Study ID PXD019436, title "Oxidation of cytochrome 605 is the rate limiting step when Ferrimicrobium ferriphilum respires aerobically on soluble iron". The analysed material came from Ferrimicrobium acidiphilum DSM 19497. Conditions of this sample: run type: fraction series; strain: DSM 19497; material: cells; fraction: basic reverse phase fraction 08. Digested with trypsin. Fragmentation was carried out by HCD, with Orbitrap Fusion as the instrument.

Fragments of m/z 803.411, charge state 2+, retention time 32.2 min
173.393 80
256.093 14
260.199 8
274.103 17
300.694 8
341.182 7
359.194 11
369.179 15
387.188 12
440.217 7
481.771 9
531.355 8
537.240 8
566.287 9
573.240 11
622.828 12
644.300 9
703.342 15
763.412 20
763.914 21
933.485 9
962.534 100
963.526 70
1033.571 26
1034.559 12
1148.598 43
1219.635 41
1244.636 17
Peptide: AN(+0.98)SLAN(+0.98)APGNYSAIIK (confidence 0.90)
PTMs: deamidation on N2 and deamidation on N6; Calculated mass: 1604.8046 Da; Matched intensity: 53%; Backbone bonds with an ion: 7 of 15; Measured neutral mass: 1604.807 Da; Stretches of unproven order: A1-S3, P8-Y11, S12-I14, I15-K16
Explained peaks: 256.093 is b3-H2O; 260.199 is y2; 274.103 is b3; 359.194 is a4; 369.179 is b4-H2O; 387.188 is b4; 440.217 is b5-H2O; 481.771 is y9^2; 531.355 is y5; 566.287 is y11-NH3^2; 644.300 is b7; 962.534 is y9; 1033.571 is y10; 1148.598 is y11; 1219.635 is y12